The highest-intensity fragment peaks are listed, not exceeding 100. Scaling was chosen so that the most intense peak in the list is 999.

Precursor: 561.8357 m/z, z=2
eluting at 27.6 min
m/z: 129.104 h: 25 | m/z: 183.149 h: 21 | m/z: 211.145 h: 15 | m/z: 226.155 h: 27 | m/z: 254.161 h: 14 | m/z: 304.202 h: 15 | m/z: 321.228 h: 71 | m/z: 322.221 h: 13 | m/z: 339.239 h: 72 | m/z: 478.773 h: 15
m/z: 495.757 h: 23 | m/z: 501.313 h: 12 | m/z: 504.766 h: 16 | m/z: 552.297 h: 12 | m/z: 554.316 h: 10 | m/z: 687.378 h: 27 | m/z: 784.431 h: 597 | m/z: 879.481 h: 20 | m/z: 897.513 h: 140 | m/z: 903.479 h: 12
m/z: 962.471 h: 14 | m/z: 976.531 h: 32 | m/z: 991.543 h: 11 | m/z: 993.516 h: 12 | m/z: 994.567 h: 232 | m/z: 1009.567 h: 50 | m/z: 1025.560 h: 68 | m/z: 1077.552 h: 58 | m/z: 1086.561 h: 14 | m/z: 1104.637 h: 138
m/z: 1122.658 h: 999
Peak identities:
501.313 → y5
687.378 → y7
784.431 → y8
897.513 → y9
994.567 → y10
226.155 → b2
339.239 → b3
321.228 → b3-H2O
1122.658 → p
183.149 → int. PL-CO
211.145 → int. PL
Hits: {"KPLPGEAARAL": 0.98}
Modified residues: none | Elemental formula: C50H87N15O14 | Precursor mass error: +1.0 ppm | Intensity explained: 80% | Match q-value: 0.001 | Protein match: BTB/POZ domain-containing protein KCTD18 (KCTD18, Q6PI47) | Taxon: Homo sapiens | Observed mass: 1121.657 Da

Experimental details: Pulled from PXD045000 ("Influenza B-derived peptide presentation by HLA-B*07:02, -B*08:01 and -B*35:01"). The biological source of the sample is Homo sapiens. Conditions of this sample: strain: C1R.B*07:02; material: B-lymphoblastoid cells; genotype: transfected with HLA-B*07:02; treatment: uninfected; extract: HLA class I peptides immunopurified with W6/32 antibody; fraction: pool 3. Measurement was carried out with no protease digestion. Measured on Q Exactive.